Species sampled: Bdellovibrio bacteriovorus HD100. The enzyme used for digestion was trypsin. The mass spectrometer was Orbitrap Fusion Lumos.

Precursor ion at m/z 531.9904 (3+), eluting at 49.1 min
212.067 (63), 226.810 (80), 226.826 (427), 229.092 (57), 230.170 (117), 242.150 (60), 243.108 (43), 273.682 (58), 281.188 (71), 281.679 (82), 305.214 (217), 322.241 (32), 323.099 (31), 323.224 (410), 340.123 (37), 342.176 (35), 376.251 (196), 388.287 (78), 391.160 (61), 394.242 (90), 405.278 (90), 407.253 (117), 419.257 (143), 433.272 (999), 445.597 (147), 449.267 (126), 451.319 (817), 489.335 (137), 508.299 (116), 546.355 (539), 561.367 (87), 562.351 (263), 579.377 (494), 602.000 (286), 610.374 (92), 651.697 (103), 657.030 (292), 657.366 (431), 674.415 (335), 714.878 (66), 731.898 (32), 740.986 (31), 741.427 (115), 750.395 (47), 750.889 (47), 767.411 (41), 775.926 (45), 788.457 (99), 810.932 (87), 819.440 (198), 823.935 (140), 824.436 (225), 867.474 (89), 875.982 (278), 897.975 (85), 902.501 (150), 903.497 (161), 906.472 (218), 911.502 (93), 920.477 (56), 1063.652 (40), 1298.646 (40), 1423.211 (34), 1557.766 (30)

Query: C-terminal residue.
Lysine, K.

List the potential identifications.
(+304.21)-QLQNNLQK(+304.21)
Chance of being right: 99%

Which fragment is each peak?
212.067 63 ?
226.810 80 ?
226.826 427 ?
229.092 57 ?
230.170 117 ?
242.150 60 ?
243.108 43 ?
273.682 58 ?
281.188 71 ?
281.679 82 y2-17^2
305.214 217 tag ion
322.241 32 ?
323.099 31 ?
323.224 410 ?
340.123 37 ?
342.176 35 int. NNL
376.251 196 ?
388.287 78 ?
391.160 61 ?
394.242 90 ?
405.278 90 a1
407.253 117 ?
419.257 143 ?
433.272 999 b1
445.597 147 ?
449.267 126 ?
451.319 817 y1
489.335 137 ?
508.299 116 ?
546.355 539 b2
561.367 87 y2-18
562.351 263 y2-17
579.377 494 y2
602.000 286 ?
610.374 92 ?
651.697 103 ?
657.030 292 ?
657.366 431 ?
674.415 335 b3
714.878 66 ?
731.898 32 ?
740.986 31 ?
741.427 115 ?
750.395 47 ?
750.889 47 ?
767.411 41 ?
775.926 45 ?
788.457 99 b4
810.932 87 ?
819.440 198 ?
823.935 140 ?
824.436 225 ?
867.474 89 ?
875.982 278 ?
897.975 85 ?
902.501 150 b5
903.497 161 b5 iso1
906.472 218 ?
911.502 93 ?
920.477 56 ?
1063.652 40 ?
1298.646 40 ?
1423.211 34 ?
1557.766 30 ?

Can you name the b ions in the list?
b1, b2, b3, b4 and b5.